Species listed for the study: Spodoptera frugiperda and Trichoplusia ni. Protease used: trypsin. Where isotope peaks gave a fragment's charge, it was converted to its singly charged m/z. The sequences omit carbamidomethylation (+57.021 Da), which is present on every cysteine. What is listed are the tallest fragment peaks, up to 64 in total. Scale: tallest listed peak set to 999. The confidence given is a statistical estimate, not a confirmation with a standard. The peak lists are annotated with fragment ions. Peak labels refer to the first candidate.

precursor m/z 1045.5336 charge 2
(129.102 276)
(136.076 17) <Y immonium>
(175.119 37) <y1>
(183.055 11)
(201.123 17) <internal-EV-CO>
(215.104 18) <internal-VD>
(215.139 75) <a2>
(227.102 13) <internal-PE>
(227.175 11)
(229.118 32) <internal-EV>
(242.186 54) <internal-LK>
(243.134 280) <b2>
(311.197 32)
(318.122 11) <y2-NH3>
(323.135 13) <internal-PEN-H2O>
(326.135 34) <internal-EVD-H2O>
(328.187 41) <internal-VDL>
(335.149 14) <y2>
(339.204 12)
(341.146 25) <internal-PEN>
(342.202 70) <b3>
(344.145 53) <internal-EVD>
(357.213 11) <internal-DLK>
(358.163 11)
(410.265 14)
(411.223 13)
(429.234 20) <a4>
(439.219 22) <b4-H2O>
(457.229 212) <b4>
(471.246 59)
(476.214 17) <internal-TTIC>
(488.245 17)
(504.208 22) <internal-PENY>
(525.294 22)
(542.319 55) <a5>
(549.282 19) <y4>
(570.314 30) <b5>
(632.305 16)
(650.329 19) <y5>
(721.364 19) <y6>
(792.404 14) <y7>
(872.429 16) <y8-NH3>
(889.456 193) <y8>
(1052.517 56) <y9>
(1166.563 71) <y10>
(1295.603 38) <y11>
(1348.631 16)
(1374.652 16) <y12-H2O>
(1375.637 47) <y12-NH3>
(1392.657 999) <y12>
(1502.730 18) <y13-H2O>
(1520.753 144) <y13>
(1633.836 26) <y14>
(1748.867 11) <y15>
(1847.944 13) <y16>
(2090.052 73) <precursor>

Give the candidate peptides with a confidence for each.
  LEVDLKPENYPAATTICR, 99%

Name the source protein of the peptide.
Fumarylacetoacetase (SFRICE_013894, A0A2H1VNU5, Spodoptera frugiperda), residues 237 to 254.